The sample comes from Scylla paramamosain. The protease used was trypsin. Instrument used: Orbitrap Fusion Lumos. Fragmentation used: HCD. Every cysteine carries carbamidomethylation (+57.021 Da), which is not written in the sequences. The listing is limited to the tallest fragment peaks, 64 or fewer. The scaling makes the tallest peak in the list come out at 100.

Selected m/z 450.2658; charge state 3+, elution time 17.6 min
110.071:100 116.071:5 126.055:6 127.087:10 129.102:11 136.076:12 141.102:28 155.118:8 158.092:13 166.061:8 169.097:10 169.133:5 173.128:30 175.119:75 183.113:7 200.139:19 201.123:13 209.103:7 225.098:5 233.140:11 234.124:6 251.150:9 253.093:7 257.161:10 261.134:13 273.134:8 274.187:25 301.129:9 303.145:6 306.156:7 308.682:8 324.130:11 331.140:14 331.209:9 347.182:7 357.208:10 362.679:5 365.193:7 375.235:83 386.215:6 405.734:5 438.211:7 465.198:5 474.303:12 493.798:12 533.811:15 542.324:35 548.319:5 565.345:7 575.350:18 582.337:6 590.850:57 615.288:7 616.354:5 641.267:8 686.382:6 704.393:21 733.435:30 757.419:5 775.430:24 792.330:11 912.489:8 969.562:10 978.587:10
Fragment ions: {"175.119": "y_1", "274.187": "y_2", "565.345": "y_5", "733.435": "y_7", "493.798": "y_9^2+", "542.324": "y_10^2+", "590.850": "y_11^2+", "169.097": "b_2", "616.354": "b_6", "308.682": "b_6^2+", "357.208": "b_7^2+", "158.092": "y_1-NH3", "257.161": "y_2-NH3", "548.319": "y_5-NH3", "969.562": "y_9-NH3", "533.811": "y_10-NH3^2+", "582.337": "y_11-NH3^2+", "141.102": "a_2"}
Peptide call: APPPPRPAPPPVR
Chance of being right: 99%
PTMs: none; Precursor error: -1.5 ppm; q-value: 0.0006; Observed mass: 1347.776 Da